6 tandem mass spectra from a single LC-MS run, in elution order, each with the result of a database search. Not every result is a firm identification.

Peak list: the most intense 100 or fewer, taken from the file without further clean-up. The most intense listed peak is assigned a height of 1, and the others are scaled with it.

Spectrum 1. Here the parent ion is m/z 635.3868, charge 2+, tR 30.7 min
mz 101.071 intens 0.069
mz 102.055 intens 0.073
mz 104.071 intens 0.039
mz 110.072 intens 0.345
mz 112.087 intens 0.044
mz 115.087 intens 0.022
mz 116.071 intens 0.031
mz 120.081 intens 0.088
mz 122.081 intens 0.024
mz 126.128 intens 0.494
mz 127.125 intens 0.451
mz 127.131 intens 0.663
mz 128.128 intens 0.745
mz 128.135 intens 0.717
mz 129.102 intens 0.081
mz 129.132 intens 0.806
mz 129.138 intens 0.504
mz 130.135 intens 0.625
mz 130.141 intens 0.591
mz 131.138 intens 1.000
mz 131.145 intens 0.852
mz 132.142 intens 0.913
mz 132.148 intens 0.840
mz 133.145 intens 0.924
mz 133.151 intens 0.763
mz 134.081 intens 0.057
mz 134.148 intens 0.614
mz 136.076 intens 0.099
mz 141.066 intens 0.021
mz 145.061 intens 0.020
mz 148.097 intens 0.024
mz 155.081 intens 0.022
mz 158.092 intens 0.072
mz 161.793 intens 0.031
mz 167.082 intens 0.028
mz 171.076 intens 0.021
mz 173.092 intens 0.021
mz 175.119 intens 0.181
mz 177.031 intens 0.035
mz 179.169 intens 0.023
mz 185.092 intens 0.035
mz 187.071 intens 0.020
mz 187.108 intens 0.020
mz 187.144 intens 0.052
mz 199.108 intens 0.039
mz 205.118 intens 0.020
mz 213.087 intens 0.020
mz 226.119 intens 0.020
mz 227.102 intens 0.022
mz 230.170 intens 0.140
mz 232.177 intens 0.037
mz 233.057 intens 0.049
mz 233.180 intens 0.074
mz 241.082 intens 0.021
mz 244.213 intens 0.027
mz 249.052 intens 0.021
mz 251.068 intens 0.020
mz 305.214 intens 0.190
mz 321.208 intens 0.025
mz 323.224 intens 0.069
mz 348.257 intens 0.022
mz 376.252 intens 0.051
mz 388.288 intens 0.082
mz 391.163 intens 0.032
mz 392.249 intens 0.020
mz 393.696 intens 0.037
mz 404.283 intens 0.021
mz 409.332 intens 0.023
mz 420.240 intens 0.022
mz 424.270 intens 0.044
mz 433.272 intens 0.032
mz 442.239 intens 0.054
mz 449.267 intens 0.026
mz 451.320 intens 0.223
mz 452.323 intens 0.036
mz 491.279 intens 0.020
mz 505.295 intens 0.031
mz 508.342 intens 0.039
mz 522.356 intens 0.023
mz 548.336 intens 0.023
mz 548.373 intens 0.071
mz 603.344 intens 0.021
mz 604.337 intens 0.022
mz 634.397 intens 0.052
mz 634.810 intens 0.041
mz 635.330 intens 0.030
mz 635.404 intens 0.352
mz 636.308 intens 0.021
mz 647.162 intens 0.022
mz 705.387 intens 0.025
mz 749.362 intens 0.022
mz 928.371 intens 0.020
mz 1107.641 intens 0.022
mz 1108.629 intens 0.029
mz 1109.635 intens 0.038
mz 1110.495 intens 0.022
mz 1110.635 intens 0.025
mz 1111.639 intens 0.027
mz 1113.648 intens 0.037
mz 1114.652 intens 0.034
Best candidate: not identified

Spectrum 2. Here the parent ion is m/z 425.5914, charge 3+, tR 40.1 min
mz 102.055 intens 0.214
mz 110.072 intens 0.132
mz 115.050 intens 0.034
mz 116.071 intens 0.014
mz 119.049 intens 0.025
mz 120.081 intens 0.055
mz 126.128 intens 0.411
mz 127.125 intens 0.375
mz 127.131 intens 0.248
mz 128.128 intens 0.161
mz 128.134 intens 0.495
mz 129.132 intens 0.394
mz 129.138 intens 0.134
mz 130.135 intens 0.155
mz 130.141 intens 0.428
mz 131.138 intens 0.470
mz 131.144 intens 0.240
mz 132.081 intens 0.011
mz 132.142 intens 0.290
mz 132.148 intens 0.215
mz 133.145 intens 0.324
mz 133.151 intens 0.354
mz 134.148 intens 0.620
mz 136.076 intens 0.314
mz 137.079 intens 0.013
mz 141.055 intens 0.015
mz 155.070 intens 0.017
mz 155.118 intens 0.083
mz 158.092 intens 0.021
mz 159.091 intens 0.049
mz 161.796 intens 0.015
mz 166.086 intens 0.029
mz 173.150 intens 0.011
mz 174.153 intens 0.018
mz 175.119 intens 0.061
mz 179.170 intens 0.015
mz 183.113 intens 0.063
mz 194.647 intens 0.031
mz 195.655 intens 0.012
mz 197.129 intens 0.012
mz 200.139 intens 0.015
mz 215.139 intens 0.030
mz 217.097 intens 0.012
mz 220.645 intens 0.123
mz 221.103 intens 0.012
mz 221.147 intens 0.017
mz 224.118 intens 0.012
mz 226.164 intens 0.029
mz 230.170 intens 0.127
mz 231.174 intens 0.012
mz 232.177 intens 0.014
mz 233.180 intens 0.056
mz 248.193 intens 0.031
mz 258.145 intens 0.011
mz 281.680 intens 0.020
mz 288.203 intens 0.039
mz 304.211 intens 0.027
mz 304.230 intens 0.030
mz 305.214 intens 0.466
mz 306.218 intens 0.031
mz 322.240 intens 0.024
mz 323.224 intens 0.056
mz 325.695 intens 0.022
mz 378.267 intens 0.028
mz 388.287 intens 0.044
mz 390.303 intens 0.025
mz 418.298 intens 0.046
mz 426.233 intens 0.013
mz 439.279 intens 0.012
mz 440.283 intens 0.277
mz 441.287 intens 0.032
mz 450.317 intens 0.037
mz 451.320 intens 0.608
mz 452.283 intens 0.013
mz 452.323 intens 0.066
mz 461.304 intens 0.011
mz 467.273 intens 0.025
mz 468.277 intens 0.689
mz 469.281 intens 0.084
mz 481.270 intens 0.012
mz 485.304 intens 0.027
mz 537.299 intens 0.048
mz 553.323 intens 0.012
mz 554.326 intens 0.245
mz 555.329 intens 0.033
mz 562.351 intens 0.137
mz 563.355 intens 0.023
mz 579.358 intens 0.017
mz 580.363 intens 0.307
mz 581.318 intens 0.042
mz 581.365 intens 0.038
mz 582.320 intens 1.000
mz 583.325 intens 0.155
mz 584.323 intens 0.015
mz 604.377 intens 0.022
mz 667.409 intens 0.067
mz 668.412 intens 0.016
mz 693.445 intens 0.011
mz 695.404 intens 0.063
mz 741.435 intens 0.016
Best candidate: not identified

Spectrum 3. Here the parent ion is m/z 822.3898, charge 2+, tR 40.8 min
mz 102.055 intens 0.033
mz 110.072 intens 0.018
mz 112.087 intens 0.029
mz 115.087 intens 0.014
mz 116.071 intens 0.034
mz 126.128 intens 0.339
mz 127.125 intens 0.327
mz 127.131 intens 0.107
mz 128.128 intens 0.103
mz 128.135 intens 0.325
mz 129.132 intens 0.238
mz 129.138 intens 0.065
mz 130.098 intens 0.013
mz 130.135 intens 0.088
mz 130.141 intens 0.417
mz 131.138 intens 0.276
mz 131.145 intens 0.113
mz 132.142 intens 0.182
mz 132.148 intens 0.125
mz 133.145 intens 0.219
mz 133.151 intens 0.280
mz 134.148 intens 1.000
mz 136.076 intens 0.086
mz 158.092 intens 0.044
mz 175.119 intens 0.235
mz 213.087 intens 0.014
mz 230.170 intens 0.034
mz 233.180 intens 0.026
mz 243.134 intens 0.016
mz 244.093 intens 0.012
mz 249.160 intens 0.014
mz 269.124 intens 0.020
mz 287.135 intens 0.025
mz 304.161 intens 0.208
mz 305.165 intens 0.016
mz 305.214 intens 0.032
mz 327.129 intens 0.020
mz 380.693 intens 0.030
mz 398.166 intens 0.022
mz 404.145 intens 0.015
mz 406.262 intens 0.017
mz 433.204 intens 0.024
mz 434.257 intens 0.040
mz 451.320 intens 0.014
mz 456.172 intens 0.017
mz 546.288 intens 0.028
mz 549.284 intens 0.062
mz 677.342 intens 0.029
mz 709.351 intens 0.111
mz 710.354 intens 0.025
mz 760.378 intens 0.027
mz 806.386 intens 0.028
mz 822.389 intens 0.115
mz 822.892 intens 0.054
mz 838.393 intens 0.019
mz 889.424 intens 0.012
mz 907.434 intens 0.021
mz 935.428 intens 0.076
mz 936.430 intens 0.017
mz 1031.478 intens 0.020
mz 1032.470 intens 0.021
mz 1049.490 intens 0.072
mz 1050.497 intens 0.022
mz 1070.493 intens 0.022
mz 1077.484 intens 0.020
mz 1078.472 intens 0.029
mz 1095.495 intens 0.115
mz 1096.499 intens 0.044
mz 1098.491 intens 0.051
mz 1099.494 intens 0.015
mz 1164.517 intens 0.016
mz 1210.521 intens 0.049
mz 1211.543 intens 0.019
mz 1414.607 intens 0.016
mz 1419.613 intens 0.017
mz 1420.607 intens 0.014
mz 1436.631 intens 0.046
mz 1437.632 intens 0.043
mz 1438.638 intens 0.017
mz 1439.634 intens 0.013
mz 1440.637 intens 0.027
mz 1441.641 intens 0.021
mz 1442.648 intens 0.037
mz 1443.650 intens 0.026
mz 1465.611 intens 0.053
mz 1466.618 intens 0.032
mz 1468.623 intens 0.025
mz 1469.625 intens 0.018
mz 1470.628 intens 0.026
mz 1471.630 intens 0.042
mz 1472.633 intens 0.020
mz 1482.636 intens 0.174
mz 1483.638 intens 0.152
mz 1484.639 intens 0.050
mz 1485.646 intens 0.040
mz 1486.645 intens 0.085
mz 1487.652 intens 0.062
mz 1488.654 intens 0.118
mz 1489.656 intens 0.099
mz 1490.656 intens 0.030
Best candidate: unassigned

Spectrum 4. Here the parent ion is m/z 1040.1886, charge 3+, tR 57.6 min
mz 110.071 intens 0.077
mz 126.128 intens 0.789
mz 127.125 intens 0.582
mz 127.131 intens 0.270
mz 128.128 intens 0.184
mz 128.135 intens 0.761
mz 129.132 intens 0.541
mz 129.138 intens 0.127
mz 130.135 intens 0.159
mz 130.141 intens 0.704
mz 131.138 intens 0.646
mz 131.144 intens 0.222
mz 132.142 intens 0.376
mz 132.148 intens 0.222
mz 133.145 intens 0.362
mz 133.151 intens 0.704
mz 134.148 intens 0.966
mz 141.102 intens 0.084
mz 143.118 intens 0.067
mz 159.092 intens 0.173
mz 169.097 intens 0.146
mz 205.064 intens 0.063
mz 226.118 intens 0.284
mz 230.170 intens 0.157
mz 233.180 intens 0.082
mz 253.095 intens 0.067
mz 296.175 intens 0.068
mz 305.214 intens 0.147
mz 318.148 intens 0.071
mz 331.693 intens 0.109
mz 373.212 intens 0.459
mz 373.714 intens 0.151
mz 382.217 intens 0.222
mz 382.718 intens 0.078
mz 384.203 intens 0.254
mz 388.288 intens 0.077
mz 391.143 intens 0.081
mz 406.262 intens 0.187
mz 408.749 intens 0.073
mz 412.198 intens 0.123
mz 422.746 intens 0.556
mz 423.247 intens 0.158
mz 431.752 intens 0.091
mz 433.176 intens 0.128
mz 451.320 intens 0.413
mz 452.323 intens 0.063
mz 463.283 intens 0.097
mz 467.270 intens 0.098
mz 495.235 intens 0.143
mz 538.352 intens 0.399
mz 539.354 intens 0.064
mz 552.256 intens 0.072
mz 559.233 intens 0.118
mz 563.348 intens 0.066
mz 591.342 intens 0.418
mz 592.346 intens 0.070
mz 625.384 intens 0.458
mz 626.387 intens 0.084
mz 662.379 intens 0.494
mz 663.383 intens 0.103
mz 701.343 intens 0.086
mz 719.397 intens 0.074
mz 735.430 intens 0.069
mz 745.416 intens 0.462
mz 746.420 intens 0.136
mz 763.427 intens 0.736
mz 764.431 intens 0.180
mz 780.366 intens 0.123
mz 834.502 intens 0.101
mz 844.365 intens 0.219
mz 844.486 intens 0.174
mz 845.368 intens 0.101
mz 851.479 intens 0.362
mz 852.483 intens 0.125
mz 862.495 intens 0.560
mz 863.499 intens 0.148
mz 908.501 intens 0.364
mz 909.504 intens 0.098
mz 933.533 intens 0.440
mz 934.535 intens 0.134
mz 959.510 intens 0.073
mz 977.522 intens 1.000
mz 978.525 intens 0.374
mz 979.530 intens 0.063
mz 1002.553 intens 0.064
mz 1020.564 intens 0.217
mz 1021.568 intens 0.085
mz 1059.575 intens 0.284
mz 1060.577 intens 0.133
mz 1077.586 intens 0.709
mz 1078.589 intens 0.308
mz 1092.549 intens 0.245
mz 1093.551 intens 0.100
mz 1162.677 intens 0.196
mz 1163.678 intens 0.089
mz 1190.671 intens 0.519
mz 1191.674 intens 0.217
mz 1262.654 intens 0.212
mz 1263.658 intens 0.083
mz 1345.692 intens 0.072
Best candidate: no peptide assigned

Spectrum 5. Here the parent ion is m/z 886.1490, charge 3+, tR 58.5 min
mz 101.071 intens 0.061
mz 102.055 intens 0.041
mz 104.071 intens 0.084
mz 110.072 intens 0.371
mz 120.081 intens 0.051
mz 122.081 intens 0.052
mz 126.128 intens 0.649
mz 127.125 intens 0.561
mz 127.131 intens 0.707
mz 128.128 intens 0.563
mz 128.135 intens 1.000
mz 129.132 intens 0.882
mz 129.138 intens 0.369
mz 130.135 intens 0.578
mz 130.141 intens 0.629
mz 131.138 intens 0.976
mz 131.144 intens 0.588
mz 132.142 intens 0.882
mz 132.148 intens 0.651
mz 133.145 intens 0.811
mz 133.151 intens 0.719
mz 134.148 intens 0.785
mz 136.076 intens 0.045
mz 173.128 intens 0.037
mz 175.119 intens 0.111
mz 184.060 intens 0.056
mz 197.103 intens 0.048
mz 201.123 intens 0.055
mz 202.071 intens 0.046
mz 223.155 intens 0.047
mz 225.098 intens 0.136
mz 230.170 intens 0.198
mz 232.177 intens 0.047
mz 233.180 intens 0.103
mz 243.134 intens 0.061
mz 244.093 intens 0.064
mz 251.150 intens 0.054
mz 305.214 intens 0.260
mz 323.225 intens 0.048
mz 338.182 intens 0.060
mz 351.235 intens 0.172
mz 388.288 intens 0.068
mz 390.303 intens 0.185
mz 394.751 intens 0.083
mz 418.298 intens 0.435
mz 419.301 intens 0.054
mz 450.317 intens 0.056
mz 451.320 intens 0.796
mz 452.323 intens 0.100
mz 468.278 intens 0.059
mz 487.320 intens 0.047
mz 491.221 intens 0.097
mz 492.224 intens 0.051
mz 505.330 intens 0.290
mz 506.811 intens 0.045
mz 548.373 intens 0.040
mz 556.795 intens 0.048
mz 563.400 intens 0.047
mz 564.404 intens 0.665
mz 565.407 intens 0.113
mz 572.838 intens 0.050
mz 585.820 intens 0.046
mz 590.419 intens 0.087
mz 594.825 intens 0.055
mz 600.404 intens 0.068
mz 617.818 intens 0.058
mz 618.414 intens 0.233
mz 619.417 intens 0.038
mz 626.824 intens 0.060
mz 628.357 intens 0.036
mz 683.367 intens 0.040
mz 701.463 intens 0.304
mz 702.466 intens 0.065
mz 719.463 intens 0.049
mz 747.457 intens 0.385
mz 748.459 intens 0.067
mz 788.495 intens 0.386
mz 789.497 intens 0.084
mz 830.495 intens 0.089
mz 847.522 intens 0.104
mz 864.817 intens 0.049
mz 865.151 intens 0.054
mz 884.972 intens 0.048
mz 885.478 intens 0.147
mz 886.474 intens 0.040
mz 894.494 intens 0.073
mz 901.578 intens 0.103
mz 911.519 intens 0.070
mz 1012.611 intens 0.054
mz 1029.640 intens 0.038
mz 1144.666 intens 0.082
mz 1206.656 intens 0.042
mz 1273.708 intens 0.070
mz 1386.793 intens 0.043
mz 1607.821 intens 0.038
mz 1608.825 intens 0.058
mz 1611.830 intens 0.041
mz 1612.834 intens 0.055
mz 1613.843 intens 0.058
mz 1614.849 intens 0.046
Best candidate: unidentified

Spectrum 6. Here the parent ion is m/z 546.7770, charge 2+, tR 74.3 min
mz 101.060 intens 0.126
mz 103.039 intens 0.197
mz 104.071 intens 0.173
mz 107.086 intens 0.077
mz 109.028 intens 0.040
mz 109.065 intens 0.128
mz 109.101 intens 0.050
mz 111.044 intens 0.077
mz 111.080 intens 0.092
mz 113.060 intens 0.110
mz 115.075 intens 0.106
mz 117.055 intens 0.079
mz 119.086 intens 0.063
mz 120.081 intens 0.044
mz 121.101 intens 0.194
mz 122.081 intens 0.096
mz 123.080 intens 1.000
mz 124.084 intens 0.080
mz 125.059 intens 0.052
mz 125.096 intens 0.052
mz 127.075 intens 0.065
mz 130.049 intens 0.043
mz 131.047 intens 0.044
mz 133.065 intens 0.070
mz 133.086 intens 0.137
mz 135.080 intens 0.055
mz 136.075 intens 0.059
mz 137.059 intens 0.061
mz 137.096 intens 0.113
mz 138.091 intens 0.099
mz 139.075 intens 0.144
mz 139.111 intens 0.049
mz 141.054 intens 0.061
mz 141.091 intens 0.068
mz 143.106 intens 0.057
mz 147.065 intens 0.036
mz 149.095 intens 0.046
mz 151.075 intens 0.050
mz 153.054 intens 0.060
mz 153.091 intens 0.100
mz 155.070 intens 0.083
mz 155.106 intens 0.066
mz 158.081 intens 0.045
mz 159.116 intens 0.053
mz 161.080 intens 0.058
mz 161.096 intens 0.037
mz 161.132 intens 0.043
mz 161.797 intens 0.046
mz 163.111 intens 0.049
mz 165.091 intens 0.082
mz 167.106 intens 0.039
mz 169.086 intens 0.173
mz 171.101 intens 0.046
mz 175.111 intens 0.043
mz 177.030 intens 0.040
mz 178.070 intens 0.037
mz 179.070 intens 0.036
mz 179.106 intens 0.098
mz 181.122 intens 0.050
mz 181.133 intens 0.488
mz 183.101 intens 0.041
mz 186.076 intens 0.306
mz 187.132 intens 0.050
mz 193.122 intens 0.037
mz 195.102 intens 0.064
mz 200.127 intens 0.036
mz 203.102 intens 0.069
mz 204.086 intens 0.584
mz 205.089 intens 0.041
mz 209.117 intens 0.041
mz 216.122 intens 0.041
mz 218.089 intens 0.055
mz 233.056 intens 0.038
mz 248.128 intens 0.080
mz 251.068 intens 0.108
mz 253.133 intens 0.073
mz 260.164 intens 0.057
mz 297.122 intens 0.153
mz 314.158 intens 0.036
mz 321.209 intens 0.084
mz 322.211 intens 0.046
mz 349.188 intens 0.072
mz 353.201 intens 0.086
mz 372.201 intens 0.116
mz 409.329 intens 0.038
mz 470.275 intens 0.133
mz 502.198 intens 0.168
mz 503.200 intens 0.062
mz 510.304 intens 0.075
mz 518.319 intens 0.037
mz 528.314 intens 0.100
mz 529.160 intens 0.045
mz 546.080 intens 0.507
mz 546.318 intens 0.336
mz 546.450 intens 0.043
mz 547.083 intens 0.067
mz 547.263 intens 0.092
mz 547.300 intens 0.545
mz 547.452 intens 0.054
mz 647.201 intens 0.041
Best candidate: no peptide assigned

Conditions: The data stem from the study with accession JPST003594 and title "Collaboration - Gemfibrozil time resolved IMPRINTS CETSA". The sample analysed here came from Homo sapiens. PC3 cells treated with gemfibrozil or DMSO, heat-challenged at several temperatures, soluble proteins digested, TMT16 labelled and pooled per temperature, fractionated offline, analysed on a Q Exactive. Recorded for this sample: strain: PC3; fraction: 12. Enzymatic digestion was performed using trypsin. Instrument = Q Exactive; fragmentation = HCD.